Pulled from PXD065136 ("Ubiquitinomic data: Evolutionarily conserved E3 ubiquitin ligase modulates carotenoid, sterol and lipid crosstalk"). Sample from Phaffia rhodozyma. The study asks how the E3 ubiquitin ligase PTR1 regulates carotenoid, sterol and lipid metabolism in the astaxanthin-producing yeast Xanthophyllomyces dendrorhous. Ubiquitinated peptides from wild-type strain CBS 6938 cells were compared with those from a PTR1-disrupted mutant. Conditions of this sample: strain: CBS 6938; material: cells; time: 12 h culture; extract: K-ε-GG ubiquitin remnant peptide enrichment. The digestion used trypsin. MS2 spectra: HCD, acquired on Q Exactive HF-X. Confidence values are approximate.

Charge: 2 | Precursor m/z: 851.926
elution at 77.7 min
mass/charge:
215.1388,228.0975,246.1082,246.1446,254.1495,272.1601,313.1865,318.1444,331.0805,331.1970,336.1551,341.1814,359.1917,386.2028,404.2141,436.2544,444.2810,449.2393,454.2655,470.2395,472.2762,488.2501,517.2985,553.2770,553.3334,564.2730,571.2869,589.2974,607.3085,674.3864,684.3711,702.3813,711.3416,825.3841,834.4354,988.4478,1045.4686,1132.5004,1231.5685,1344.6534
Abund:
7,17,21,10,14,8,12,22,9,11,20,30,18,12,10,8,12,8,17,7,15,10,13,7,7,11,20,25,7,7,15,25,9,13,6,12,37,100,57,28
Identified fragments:
228.0975,b3-H2O
246.1082,b3
331.1970,a4
341.1814,b4-H2O
359.1917,b4
444.2810,a5
454.2655,b5-H2O
472.2762,b5
553.3334,b6-H2O
564.2730,y6
711.3416,y7
825.3841,y8
988.4478,y9
1045.4686,y10
1132.5004,y11
1231.5685,y12
1344.6534,y13
Best match: TGSILVSGYNFGTGSSR [0.99]
Mods: none | Chemical formula: C73H115N21O26 | Theoretical neutral mass: 1701.8322 Da | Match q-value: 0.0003 | Taxon: Phaffia rhodozyma | Stretches of unproven order: T1-S3, G12-R17